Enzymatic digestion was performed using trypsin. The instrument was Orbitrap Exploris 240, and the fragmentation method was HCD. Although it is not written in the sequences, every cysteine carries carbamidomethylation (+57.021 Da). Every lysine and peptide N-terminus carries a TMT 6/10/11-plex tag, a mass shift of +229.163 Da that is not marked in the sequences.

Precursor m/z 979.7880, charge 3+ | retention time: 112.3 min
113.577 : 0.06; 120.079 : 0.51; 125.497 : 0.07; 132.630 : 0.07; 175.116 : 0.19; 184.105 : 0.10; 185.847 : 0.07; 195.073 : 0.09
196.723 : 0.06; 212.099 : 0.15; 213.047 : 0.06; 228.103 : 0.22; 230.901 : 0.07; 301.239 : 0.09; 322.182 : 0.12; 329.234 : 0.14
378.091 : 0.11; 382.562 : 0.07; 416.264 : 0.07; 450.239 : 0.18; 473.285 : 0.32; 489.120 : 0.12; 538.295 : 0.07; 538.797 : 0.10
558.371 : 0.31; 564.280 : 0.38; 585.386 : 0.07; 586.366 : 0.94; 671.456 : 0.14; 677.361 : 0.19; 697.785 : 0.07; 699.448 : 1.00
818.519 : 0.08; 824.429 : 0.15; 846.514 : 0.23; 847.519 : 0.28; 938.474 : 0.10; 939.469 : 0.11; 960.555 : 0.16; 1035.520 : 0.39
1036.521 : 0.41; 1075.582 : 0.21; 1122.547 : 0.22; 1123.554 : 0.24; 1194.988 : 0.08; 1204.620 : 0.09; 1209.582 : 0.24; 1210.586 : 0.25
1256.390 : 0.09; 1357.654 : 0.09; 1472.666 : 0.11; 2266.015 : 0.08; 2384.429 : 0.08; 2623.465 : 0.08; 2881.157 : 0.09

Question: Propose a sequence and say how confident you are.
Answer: VSGILFNDEM[Oxidation]DDFSSPNFINQFR
Confidence: 99%

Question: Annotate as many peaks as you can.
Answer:
175.116  y(1) +R
322.182  y(2) +F
450.239  y(3) +Q
564.280  y(4) +N
677.361  y(5) +I
824.429  y(6) +F
938.474  y(7) +N
1035.520  y(8) +P
1122.547  y(9) +S
1209.582  y(10) +S
329.234  b(1) +V
416.264  b(2) +S
473.285  b(3) +G
586.366  b(4) +I
699.448  b(5) +L
846.514  b(6) +F
960.555  b(7) +N
1075.582  b(8) +D
1204.620  b(9) +E
301.239  a(1)
558.371  a(4)
671.456  a(5)
818.519  a(6)
184.105  internal PN-CO
212.099  internal PN
378.091  internal M[Oxidation]DD
120.079  Imm-F
1036.521  y(8) isotope
1123.554  y(9) isotope
1210.586  y(10) isotope

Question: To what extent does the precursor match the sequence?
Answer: A theoretical m/z of 979.8024 puts the error at -14.7 ppm.

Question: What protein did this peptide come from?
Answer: Glutathione hydrolase 1 proenzyme (Ggt1, Q60928), residues 411 to 433.

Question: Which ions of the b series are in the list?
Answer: b1, b2, b3, b4, b5, b6, b7, b8 and b9.